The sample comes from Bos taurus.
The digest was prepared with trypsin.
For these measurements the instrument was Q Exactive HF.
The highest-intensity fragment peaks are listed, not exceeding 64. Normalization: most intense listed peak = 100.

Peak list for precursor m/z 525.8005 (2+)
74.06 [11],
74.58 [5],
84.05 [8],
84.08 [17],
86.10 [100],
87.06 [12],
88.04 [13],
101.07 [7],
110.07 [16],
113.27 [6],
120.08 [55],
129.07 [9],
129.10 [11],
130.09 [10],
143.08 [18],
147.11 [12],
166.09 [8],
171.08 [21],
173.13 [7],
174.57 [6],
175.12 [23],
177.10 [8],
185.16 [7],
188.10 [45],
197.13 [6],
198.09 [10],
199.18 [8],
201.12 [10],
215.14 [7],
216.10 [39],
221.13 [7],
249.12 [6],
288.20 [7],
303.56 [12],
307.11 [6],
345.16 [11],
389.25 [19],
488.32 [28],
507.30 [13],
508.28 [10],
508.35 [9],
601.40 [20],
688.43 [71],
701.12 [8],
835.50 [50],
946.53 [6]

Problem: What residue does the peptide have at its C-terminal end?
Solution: R, arginine.

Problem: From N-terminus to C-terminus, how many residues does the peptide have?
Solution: Its length is 9 residues.

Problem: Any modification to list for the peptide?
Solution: Modifications to report: none.

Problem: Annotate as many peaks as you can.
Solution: y1 (175.12), y2 (288.20), y3 (389.25), y4 (488.32), y5 (601.40), y6 (688.43), y7 (835.50), b2 (216.10), b2-H2O (198.09), b3-H2O (345.16), a1 (87.06), a2 (188.10), internal SL-CO (173.13), internal TI-H2O (197.13), internal SL (201.12), internal TI (215.14), imm. T (74.06), imm. L/I (86.10), imm. F (120.08)

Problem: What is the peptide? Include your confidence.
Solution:
* NTFSLVTIR - very high

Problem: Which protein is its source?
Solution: Solute carrier family 17 member 1 (SLC17A1, F1N6Z8), residues 376 to 384.

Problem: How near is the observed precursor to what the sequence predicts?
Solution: Referenced to the computed m/z of 525.8007, the error is -0.5 ppm.